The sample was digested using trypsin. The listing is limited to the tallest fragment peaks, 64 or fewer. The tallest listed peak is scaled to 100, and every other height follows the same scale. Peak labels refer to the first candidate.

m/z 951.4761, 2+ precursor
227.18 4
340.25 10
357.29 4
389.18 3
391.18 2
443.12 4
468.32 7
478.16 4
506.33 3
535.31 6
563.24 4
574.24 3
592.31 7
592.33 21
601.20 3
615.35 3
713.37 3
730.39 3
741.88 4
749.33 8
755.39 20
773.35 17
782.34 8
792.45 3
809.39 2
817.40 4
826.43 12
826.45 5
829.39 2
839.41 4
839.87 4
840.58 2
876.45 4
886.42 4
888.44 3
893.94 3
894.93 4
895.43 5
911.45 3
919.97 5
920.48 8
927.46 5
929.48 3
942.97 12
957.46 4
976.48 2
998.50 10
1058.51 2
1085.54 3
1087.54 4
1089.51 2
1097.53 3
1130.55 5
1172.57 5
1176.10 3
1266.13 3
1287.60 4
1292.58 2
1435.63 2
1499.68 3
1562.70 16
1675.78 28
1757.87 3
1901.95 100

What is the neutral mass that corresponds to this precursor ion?
It comes to 1900.938 Da, via (m/z − 1.00728) × 2.

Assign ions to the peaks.
535.31 y(5), 592.33 y(6), 755.39 y(7), 826.43 y(8), 927.46 y(9), 998.50 y(10), 1085.54 y(11), 1172.57 y(12), 1287.60 y(13), 1562.70 y(15), 1675.78 y(16), 894.93 y(17)++, 227.18 b(2), 468.32 b(4), 615.35 b(5), 730.39 b(6), 817.40 b(7), 809.39 y(8)-NH3, 773.35 y(15)-NH3++, 829.39 y(16)-H2O++, 713.37 b(6)-NH3, 886.42 b(8)-H2O, 957.46 b(9)-H2O, 1058.51 b(10)-H2O, 1130.55 b(11)-NH3, 942.97 p-NH3++, 1901.95 p, 895.43 y(17)++ isotope

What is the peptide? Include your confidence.
LLLQM[Oxidation]DSSATAYGSTLSK
Estimated probability: 99%

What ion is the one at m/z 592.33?
Peak m/z 592.33 -> y(6): the last 6 residues (GSTLSK), charge 1+.